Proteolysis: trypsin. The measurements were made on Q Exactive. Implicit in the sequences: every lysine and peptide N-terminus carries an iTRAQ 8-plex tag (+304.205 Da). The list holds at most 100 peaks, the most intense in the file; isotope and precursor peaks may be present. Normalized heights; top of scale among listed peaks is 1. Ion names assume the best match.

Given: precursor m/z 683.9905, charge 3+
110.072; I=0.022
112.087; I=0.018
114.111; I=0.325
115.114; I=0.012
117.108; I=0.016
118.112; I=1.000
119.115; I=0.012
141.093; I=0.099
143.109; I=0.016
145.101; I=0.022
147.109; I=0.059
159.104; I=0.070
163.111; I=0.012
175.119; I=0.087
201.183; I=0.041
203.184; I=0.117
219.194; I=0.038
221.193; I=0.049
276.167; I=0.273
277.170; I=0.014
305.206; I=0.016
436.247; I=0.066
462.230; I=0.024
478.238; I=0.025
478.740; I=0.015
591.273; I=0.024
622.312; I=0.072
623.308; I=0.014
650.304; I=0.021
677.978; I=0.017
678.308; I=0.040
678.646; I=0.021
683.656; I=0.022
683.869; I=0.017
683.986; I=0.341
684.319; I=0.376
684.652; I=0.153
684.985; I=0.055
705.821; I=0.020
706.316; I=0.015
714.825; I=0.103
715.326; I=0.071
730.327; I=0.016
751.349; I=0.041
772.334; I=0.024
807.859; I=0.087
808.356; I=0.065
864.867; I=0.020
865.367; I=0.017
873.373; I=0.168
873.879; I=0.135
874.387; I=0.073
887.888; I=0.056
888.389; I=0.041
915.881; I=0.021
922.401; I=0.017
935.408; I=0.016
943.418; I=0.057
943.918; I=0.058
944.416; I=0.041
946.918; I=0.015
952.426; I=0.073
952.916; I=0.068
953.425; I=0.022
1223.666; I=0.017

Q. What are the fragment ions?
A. 175.119 = y1 +R, 276.167 = y2 +T, 462.230 = y4 +GE, 591.273 = y5 +E, 478.238 = y8++ +AHR, 650.304 = y12++, 714.825 = y13++ +E, 772.334 = y14++ +D, 807.859 = y15++ +A, 436.247 = b1 +M, 622.312 = b3 +AD, 751.349 = b4 +E, 887.888 = b14++, 705.821 = y13-H2O++, 677.978 = prec-H2O+++, 678.308 = prec-NH3+++, 683.986 = prec+++, 110.072 = Imm-H, 112.087 = Imm-R-NH3, 114.111 = tag reporter, 115.114 = tag reporter, 117.108 = tag reporter, 118.112 = tag reporter, 119.115 = tag reporter, 277.170 = y2 iso1, 478.740 = y8++ iso1, 678.646 = prec-NH3+++ iso1, 684.319 = prec+++ iso1, 684.652 = prec+++ iso2, 684.985 = prec+++ iso3, 706.316 = y13-H2O++ iso1, 715.326 = y13++ iso1, 808.356 = y15++ iso1, 888.389 = b14++ iso1

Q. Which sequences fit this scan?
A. MADEAGSEAHREGETR (99%)

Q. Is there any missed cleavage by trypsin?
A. Cleavage was missed after R11, for a total of 1.